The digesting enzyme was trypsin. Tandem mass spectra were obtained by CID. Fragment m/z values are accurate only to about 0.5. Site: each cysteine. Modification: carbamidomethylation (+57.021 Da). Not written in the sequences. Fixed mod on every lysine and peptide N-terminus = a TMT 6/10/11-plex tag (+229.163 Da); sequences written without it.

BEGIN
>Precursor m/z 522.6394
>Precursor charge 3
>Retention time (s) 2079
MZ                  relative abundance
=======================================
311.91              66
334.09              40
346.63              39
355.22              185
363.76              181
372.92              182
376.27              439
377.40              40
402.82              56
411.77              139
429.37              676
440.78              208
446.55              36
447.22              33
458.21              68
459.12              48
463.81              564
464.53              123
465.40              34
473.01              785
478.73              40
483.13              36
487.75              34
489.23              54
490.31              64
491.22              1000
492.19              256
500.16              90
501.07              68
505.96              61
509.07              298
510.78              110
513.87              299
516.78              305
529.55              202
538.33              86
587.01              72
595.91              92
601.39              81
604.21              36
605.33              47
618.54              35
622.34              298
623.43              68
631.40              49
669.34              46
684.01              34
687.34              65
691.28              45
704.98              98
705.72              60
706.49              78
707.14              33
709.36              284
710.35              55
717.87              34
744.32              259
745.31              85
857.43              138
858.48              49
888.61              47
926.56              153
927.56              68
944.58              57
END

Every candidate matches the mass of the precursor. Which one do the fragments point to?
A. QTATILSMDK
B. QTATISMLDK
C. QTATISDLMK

A. How many b and y ions does each candidate match? 13 for A, 8 for B and 6 for C.

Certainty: confident
Peak identities: 376.27: y1 +K | 491.22: y2 +D | 622.34: y3 +M | 709.36: y4 +S | 355.22: y4++ | 411.77: y5++ +L | 631.40: b4 | 744.32: b5 +I | 372.92: b5++ | 857.43: b6 +L | 429.37: b6++ | 944.58: b7 +S | 473.01: b7++ | 538.33: b8++ +M | 363.76: b5-H2O++ | 463.81: b7-H2O++ | 595.91: b9++ or y9-H2O++ | 516.78: parent-H2O+++ | 377.40: y1 13C | 492.19: y2 13C | 623.43: y3 13C | 710.35: y4 13C | 745.31: b5 13C | 858.48: b6 13C